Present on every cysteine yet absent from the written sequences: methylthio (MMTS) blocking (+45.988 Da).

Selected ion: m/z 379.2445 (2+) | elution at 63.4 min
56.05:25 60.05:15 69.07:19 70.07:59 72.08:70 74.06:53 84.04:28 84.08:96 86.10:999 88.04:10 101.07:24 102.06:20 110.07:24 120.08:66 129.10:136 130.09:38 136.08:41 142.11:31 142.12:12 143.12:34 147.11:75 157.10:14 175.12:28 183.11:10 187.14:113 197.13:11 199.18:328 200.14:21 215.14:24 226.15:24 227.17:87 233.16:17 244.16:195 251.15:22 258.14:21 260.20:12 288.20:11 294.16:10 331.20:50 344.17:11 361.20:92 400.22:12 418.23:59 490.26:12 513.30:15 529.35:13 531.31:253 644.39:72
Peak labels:
147.11  y1 +K
244.16  y2 +P
331.20  y3 +S
418.23  y4 +S
531.31  y5 +L
644.39  y6 +L
227.17  b2 +LL
129.10  y1-H2O
130.09  y1-NH3
226.15  y2-H2O
400.22  y4-H2O
513.30  y5-H2O
199.18  a2
60.05  S immonium
70.07  P immonium
84.08  K-NH3 immonium
86.10  L/I immonium
Interpretation: LLLSSPK [0.99]
Calculated mass: 756.4745 Da; Explained intensity: 74%; Bonds covered: 6 of 6

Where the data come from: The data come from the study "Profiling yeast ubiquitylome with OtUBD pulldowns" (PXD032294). Organism of origin: Saccharomyces cerevisiae. The study tests an affinity resin built from a high-affinity ubiquitin-binding domain (OtUBD) for enriching ubiquitylated proteins from budding yeast lysates. One experiment compares OtUBD resin with a control resin under native and denaturing lysis. A second compares OtUBD-enriched ubiquitylomes of wild-type yeast with E3 ligase deletion strains (bre1Δ, pib1Δ) by label-free quantitation. Conditions of this sample: material: whole cell lysate, affinity pulldown eluate; medium: YPD; time: mid-exponential phase. The proteins underwent trypsin digestion. Instrument: Q Exactive.